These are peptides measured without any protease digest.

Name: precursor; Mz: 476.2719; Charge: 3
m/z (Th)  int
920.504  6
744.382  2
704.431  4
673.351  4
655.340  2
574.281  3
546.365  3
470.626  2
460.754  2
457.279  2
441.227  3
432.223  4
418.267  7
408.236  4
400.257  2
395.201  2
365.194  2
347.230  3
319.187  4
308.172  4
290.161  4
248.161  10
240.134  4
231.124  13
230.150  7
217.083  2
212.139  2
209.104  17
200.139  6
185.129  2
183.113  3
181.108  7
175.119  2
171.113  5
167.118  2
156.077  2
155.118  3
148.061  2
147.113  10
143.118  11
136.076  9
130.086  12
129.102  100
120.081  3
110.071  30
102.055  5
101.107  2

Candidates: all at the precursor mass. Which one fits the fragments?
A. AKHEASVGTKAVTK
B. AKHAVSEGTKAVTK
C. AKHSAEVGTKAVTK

Best fit: B
Matched b and y ions by option: 8 for A, 11 for B and 8 for C.

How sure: 99%
Fragment annotation: y1 = 147.113, y2 = 248.161, y3 = 347.230, y4 = 418.267, y5 = 546.365, y7 = 704.431, y9 = 920.504, y9^2 = 460.754, b2 = 200.139, b4 = 408.236, b9^2 = 441.227, y1-H2O = 129.102, y1-NH3 = 130.086, y2-H2O = 230.150, y4-H2O = 400.257, b2-NH3 = 183.113, b3-H2O = 319.187, b9-H2O^2 = 432.223, internal HAV = 308.172, internal HAVS = 395.201, Imm-K = 101.107, Imm-E = 102.055, Imm-H = 110.071